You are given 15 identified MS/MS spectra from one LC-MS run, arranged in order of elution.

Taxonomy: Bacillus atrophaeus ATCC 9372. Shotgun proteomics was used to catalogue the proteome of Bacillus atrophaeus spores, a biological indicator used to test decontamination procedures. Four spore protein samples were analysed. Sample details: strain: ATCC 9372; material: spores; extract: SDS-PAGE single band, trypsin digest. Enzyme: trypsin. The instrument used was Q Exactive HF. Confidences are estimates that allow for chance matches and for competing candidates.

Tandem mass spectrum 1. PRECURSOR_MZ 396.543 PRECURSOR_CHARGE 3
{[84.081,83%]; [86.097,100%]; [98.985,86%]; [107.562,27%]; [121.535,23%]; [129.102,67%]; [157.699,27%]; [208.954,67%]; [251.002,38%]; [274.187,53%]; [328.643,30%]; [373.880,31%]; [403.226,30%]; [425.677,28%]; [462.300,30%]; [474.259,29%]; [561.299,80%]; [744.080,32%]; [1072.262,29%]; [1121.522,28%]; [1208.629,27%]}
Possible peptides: {"M[Oxidation]KHLTSAEVR": "90%"}
Protein: Alanine--tRNA ligase (alaS, A0ABN3ZBS1)
Observed mass: 1186.607 Da
Order taken from the database: M1-T5, V9-R10
Matched peaks: y2 (274.187), y3 (403.226), y4 (474.259), y5 (561.299), immonium K-NH3 (84.081), immonium L/I (86.097)

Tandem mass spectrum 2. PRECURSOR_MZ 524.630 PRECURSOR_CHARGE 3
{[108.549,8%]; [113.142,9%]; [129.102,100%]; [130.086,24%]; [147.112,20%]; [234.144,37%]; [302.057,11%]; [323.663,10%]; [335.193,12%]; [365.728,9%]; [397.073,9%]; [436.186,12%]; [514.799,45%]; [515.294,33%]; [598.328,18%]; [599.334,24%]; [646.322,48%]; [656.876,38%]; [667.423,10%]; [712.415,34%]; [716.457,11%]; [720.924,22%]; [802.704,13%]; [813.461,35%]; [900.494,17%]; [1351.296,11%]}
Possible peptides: {"MKVRPSVKPIC[Carbamidomethyl]EK": "90%"}
Protein: Large ribosomal subunit protein bL36 (rpmJ, A0ABM5M3Q4)
Observed mass: 1570.868 Da
Order taken from the database: V3-K8, P9-I10, C11-E12
Matched peaks: y1 (147.112), y3 (436.186), y5 (646.322), y5^2+ (323.663), y11^2+ (656.876), y12^2+ (720.924), y1-H2O (129.102), y1-NH3 (130.086), y10-H2O^2+ (598.328), y12-NH3^2+ (712.415)

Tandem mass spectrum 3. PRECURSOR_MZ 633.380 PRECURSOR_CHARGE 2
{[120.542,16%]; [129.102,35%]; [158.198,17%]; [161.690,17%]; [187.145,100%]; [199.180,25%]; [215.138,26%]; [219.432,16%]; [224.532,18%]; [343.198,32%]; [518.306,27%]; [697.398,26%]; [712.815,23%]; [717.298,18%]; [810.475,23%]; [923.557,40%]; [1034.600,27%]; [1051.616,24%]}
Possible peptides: {"TIQLIKEHGVK": "90%"}
Protein: Ribulose-phosphate 3-epimerase (rpe, A0ABN3Z9S5)
Observed mass: 1264.745 Da
Order taken from the database: T1-I2, K6-K11
Matched peaks: y6 (697.398), y7 (810.475), y8 (923.557), y9 (1051.616), b2 (215.138), b3 (343.198), y1-H2O (129.102), y9-NH3 (1034.600), a2 (187.145)

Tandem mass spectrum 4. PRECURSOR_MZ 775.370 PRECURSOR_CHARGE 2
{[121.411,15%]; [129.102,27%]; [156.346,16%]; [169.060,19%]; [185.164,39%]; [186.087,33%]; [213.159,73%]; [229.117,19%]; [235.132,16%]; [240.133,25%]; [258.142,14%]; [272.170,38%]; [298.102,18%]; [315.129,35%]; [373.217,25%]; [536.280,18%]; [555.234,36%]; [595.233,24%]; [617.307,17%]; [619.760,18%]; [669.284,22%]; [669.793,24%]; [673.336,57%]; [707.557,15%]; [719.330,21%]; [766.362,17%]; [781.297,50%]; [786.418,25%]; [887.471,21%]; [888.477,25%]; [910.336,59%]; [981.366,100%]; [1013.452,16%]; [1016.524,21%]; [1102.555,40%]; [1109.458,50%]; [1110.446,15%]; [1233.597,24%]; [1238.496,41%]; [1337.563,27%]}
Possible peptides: {"IVVEKAEGEMC[Carbamidomethyl]ER": "99%"}
Protein: Isoleucine--tRNA ligase (ileS, A0ABM5LW45)
Observed mass: 1548.725 Da
Order taken from the database: I1-V2, G8-E9, M10-R13
Matched peaks: y4 (595.233), y6 (781.297), y7 (910.336), y8 (981.366), y9 (1109.458), y9^2+ (555.234), y10 (1238.496), y10^2+ (619.760), y11 (1337.563), y11^2+ (669.284), b2 (213.159), a2 (185.164), precursor-H2O^2+ (766.362), internal-VE (229.117), internal-EK-H2O (240.133), internal-EK (258.142)
Looks chimeric with: GQEMSQTIHYTPR, 2+, precursor 774.37. Ions: b2 (186.087), y2 (272.170), b3 (315.129), y3 (373.217), y4 (536.280), y5 (673.336), y6 (786.418), y7 (887.471), y9 (1102.555), y10 (1233.597)

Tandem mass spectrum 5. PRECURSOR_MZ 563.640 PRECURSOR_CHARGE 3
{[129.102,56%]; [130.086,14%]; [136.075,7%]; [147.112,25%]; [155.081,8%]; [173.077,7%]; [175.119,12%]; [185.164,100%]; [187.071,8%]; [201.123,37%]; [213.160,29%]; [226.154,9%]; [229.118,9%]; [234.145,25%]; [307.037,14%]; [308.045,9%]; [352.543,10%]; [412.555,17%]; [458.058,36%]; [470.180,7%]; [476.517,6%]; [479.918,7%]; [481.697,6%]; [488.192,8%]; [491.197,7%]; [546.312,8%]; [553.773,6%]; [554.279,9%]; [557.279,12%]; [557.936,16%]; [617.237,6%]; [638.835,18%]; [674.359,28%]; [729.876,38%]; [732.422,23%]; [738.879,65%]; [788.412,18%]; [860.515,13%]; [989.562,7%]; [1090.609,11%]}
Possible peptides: {"LVEAGETEKGLNTLSK": "99%"}
Protein: Tetratricopeptide repeat protein (BATR1942_09165, A0ABM5LXW7)
Observed mass: 1687.898 Da
Order taken from the database: G5-E6, G10-L14
Matched peaks: y1 (147.112), y2 (234.145), y7 (732.422), y8 (860.515), y9 (989.562), y10 (1090.609), y12^2+ (638.835), y13^2+ (674.359), y14^2+ (738.879), y15^2+ (788.412), b2 (213.160), y1-H2O (129.102), y1-NH3 (130.086), y14-H2O^2+ (729.876), a2 (185.164), internal-GE (187.071), internal-LS (201.123), internal-VE (229.118)

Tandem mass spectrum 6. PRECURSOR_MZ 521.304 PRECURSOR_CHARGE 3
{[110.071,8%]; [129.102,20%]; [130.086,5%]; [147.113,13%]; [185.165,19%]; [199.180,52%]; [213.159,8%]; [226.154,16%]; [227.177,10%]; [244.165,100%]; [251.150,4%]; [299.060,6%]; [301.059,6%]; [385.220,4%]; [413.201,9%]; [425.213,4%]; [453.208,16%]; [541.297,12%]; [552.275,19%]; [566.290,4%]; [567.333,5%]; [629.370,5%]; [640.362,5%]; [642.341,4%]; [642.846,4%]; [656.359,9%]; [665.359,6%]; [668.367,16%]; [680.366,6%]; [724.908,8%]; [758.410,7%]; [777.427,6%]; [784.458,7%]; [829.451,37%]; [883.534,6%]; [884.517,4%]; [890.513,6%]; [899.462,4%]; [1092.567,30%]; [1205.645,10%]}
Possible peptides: {"IISDLHVKPSIDPK": "99%"}
Protein: NH(3)-dependent NAD(+) synthetase (nadE, A0ABN3ZMI8)
Observed mass: 1560.890 Da
Order taken from the database: S3-D4, L5-V7, P9-D12
Matched peaks: y1 (147.113), y2 (244.165), y6 (656.359), y7 (784.458), y10^2+ (567.333), y12^2+ (668.367), y13^2+ (724.908), b2 (227.177), y1-H2O (129.102), y1-NH3 (130.086), y2-H2O (226.154), y5-H2O (541.297), a2 (199.180), internal-LH (251.150), internal-PSID (413.201), internal-SDLH (453.208), immonium H (110.071)

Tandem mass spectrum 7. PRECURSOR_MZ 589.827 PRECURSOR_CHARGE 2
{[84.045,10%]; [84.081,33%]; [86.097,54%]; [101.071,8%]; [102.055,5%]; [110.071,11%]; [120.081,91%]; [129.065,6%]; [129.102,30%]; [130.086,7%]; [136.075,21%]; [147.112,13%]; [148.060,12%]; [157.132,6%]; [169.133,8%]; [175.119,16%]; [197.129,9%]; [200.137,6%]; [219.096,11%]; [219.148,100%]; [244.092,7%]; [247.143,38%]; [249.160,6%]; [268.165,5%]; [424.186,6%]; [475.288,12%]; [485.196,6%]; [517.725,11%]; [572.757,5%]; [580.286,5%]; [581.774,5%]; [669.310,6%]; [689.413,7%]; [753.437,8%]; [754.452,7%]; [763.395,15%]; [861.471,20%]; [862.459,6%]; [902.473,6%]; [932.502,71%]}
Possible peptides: {"FVAGDTIASAVK": "90%"}
Protein: proline dehydrogenase (BATR1942_14350, A0ABM5M146)
Observed mass: 1177.639 Da
Order taken from the database: F1-V2, G4-D5, T6-I7, A8-V11
Matched peaks: y1 (147.112), y5 (475.288), y7 (689.413), y9 (861.471), y10 (932.502), b2 (247.143), y1-H2O (129.102), y1-NH3 (130.086), a2 (219.148), internal-AG-CO (101.071), internal-AG (129.065), internal-AGD (244.092), immonium K-NH3 (84.081), immonium L/I (86.097), immonium F (120.081)

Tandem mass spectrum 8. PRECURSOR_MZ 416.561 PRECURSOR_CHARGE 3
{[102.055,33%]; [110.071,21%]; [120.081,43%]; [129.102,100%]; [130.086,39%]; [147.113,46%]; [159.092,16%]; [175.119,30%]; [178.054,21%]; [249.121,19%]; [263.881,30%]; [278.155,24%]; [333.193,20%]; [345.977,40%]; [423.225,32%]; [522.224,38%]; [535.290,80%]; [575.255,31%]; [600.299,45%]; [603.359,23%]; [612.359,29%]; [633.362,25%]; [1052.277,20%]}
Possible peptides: {"NKLDEIGSLMK": "90%"}
Protein: Galactokinase (galK, A0ABM5M2A2)
Observed mass: 1246.661 Da
Order taken from the database: N1-E5, G7-L9
Matched peaks: y1 (147.113), y2 (278.155), y5 (535.290), b5 (600.299), y1-H2O (129.102), y1-NH3 (130.086), immonium E (102.055)

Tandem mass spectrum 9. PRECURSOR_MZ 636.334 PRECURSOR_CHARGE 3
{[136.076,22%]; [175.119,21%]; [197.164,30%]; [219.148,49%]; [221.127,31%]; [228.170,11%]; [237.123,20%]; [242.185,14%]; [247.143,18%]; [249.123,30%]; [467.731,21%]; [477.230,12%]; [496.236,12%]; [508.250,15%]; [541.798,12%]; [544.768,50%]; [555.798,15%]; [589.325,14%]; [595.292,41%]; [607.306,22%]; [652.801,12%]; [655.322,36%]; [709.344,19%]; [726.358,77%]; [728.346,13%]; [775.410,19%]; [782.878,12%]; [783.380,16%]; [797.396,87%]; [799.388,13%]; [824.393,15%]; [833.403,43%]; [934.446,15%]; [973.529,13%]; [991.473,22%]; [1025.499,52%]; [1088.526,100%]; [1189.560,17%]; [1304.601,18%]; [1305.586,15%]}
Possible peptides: {"KITFLDTPGHAAFTTMR": "99%"}
Protein: Translation initiation factor IF-2 (infB, A0ABM5LWF1)
Observed mass: 1905.980 Da
Order taken from the database: K1-I2, T14-M16
Matched peaks: y1 (175.119), y4 (508.250), y5 (655.322), y6 (726.358), y7 (797.396), y8 (934.446), y8^2+ (467.731), y9 (991.473), y9^2+ (496.236), y10 (1088.526), y10^2+ (544.768), y11 (1189.560), y11^2+ (595.292), y12 (1304.601), y12^2+ (652.801), y13^2+ (709.344), y14^2+ (782.878), y15^2+ (833.403), b2 (242.185), b9 (973.529), b10^2+ (555.798), y15-H2O^2+ (824.393), internal-TF-CO (221.127), internal-TF (249.123), internal-TFLD (477.230), y14^2+ M+1 (783.380)

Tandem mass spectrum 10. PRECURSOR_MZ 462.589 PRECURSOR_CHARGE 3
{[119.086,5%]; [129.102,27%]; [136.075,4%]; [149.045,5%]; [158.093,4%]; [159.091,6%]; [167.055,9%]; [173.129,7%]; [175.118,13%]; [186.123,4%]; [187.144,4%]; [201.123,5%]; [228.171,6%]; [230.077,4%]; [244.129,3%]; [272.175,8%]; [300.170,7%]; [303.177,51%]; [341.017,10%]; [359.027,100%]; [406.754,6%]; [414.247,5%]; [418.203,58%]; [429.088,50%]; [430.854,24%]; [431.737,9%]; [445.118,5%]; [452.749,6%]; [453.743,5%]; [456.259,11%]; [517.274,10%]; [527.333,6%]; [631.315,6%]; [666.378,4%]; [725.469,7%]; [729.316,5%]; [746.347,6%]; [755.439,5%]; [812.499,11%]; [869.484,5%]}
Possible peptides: {"VKWILDNVDGAR": "99%"}
Protein: Glycerol kinase (glpK, A0ABM5LU50)
Observed mass: 1384.745 Da
Order taken from the database: V1-K2, G10-A11
Matched peaks: y1 (175.118), y3 (303.177), y4 (418.203), y5 (517.274), y6 (631.315), y7 (746.347), b2 (228.171), b3 (414.247), b4 (527.333), b6 (755.439), b7 (869.484), y1-NH3 (158.093), y7-NH3 (729.316), immonium W (159.091)

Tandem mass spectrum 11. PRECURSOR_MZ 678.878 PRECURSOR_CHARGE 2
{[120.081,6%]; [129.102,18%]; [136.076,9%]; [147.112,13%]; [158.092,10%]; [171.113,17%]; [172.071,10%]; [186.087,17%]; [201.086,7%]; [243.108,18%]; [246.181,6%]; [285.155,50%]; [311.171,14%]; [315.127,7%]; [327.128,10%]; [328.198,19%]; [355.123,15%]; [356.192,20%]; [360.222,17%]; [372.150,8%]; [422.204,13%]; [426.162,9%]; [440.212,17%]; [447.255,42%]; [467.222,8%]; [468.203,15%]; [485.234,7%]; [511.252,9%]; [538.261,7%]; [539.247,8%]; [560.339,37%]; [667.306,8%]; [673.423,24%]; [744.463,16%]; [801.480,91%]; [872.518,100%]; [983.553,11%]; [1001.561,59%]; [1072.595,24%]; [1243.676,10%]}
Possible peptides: {"LGNAEAGAILSNVK": "99%"}
Protein: Alanine--tRNA ligase (alaS, A0ABN3ZBS1)
Observed mass: 1355.741 Da
Order taken from the database: L1-G2
Matched peaks: y1 (147.112), y2 (246.181), y3 (360.222), y4 (447.255), y5 (560.339), y6 (673.423), y7 (744.463), y8 (801.480), y9 (872.518), y10 (1001.561), y11 (1072.595), b2 (171.113), b3 (285.155), b4 (356.192), b5 (485.234), y1-H2O (129.102), y10-H2O (983.553), b5-H2O (467.222), b5-NH3 (468.203), b6-H2O (538.261), b6-NH3 (539.247), b8-NH3 (667.306), a4 (328.198), internal-NA-CO (158.092), internal-GN (172.071), internal-NA (186.087), internal-AE (201.086), internal-GNA (243.108), internal-NAE (315.127), internal-GNAE (372.150)

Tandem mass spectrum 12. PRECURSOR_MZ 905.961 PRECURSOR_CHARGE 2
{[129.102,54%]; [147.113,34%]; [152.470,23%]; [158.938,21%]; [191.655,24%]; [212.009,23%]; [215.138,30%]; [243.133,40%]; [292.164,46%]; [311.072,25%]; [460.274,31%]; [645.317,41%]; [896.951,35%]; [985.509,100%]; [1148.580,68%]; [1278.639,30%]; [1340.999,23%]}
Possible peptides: {"ELYKEYPDEAIDVVK": "90%"}
Protein: Nitroreductase (BATR1942_15900, A0ABN3ZDM7)
Observed mass: 1809.907 Da
Order taken from the database: E1-L2, Y3-E5, P7-I11, D12-V14
Matched peaks: y1 (147.113), y4 (460.274), y9 (985.509), y10 (1148.580), b2 (243.133), y1-H2O (129.102), b5-H2O (645.317), a2 (215.138), precursor-H2O^2+ (896.951), internal-YK (292.164)

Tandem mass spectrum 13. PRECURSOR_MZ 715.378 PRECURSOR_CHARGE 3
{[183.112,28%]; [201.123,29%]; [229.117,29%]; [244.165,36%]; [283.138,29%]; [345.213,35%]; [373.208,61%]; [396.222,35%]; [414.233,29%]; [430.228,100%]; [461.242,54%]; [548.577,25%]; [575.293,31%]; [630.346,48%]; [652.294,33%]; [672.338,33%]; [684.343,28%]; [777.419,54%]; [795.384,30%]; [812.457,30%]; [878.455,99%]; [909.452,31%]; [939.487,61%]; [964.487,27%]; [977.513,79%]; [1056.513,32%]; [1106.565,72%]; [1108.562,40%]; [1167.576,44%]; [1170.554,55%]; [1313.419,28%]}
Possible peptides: {"AGTALKPGNEVEVTFSLGPEK": "90%"}
Protein: non-specific serine/threonine protein kinase (BATR1942_05680, A0ABM5LW62)
Observed mass: 2143.112 Da
Order taken from the database: A1-L5, K6-E10, S16-L17, P19-K21
Matched peaks: y3 (373.208), y4 (430.228), y6 (630.346), y7 (777.419), y8 (878.455), y9 (977.513), y10 (1106.565), b5 (414.233), b10 (939.487), b4-H2O (283.138), b5-H2O (396.222), b10-H2O^2+ (461.242), b12-H2O^2+ (575.293), internal-VT-H2O (183.112), internal-VT (201.123), internal-EV (229.117)

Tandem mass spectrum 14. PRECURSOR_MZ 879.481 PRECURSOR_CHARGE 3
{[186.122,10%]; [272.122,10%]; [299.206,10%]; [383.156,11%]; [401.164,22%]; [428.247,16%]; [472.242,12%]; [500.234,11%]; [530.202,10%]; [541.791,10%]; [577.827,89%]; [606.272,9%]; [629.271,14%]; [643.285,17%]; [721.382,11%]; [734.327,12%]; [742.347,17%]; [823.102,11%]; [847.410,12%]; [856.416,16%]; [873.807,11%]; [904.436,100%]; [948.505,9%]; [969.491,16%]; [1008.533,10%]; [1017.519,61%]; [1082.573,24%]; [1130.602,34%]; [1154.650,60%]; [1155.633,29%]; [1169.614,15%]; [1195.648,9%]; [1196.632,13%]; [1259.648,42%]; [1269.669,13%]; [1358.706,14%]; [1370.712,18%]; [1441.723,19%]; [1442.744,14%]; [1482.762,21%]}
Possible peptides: {"LGKEQNADILIATDPDADRLGIAVK": "90%"}
Protein: Phosphoglucomutase (BATR1942_02255, A0ABN3Z9K5)
Observed mass: 2635.421 Da
Order taken from the database: L1-K3, Q5-A7, P15-K25
Matched peaks: y11 (1154.650), y11^2+ (577.827), y12 (1269.669), y13 (1370.712), y14^2+ (721.382), y18^2+ (948.505), y22^2+ (1169.614), b3 (299.206), b4 (428.247), b8 (856.416), b9 (969.491), b10 (1082.573), b10^2+ (541.791), b11 (1195.648), b14 (1482.762), precursor-NH3^3+ (873.807)
Looks chimeric with: VGDEVEIIGLQEENSK, 2+, precursor 879.94. Ions: b3 (272.122), b4 (401.164), b5 (500.234), y5 (606.272), b6 (629.271), y6 (734.327), y7 (847.410), y8 (904.436), y9 (1017.519), y10 (1130.602), y12 (1358.706)

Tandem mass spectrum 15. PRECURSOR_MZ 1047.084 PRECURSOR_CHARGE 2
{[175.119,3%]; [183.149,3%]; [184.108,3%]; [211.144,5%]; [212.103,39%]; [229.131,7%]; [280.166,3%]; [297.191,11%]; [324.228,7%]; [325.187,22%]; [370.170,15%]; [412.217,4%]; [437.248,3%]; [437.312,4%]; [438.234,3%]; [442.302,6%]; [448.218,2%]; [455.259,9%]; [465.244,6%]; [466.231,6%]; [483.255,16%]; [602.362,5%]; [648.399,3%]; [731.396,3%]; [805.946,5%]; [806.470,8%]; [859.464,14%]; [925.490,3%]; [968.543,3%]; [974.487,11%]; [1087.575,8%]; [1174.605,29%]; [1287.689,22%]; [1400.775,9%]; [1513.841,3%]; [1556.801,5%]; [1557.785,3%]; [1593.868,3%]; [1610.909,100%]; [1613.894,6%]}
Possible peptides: {"ASPNIPLLLSIDQEGGIVTR": "99%"}
Protein: beta-N-acetylhexosaminidase (BATR1942_19470, A0ABM5M3L6)
Observed mass: 2092.153 Da
Order taken from the database: A1-N4, G15-T19
Matched peaks: y1 (175.119), y6 (602.362), y7 (731.396), y8 (859.464), y9 (974.487), y10 (1087.575), y11 (1174.605), y12 (1287.689), y13 (1400.775), y14 (1513.841), y15 (1610.909), y15^2+ (805.946), b4 (370.170), b5 (483.255), b8 (806.470), y15-NH3 (1593.868), b5-H2O (465.244), b5-NH3 (466.231), a5 (455.259), internal-IP-CO (183.149), internal-PN-CO (184.108), internal-IP (211.144), internal-PN (212.103), internal-IPL (324.228), internal-PNI (325.187), internal-SPNI (412.217), internal-IPLL (437.312)